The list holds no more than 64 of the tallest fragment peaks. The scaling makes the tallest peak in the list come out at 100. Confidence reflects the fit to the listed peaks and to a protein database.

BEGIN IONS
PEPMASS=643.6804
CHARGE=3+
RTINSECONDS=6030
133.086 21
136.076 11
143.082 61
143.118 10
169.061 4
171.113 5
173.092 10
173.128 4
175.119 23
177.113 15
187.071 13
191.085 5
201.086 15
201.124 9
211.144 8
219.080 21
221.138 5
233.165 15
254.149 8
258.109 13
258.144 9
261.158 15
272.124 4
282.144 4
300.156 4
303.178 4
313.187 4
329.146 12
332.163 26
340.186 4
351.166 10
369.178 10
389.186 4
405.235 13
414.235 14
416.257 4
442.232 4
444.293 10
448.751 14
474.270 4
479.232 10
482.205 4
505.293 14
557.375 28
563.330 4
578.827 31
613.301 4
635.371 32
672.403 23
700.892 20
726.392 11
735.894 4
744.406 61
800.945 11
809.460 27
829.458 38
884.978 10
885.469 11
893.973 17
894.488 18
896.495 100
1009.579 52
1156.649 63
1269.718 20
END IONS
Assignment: AAEGLSMLFISHDLGLVR [confident]
Modifications: none | Monoisotopic mass: 1928.0190 Da | Error: +0.2 ppm | Matched intensity: 84% | Cleavages seen: 14 of 17 | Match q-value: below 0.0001 | Protein: ABC transporter related protein (Pden_1804, A1B307) | Residues the ladder does not order: G15-V17
Fragment matches: 175.119 [y1], 444.293 [y4], 557.375 [y5], 672.403 [y6], 809.460 [y7], 405.235 [y7++], 896.495 [y8], 448.751 [y8++], 1009.579 [y9], 505.293 [y9++], 1156.649 [y10], 578.827 [y10++], 635.371 [y11++], 700.892 [y12++], 744.406 [y13++], 800.945 [y14++], 829.458 [y15++], 893.973 [y16++], 143.082 [b2], 272.124 [b3], 329.146 [b4], 442.232 [b5], 735.894 [y13-NH3++], 884.978 [y16-H2O++], 885.469 [y16-NH3++], 414.235 [a5], 143.118 [internal-GL-CO], 169.061 [internal-EG-H2O], 171.113 [internal-GL], 173.092 [internal-AE-CO], 173.128 [internal-LS-CO], 187.071 [internal-EG], 191.085 [internal-SM-CO], 201.086 [internal-AE], 201.124 [internal-LS], 219.080 [internal-SM], 233.165 [internal-LF-CO], 258.109 [internal-AEG], 258.144 [internal-GLS], 261.158 [internal-LF], 282.144 [internal-EGL-H2O], 300.156 [internal-EGL], 332.163 [internal-LSM], 389.186 [internal-GLSM], 479.232 [internal-SMLF]

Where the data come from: Organism: Paracoccus denitrificans SD1. Sample details: material: cells. Digested with trypsin. Recorded with HCD fragmentation (instrument: Orbitrap Exploris 480).